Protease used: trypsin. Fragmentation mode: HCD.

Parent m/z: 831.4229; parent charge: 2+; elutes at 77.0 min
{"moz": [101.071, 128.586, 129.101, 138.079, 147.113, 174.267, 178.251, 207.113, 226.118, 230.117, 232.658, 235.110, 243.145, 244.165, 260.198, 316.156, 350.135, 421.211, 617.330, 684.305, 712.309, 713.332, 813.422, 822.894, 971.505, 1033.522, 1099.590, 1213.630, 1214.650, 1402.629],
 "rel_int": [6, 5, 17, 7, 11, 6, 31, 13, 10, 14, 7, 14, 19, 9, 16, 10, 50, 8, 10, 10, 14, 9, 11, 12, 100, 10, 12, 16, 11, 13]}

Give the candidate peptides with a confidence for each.
SFDVNKPGAEIEDLK 0.99

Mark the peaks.
147.113 y1
260.198 y2
971.505 y9
1099.590 y10
1213.630 y11
235.110 b2
350.135 b3
1402.629 b13
129.101 y1-18
207.113 a2
822.894 precursor-17^2
226.118 int(PGA)
243.145 int(NK)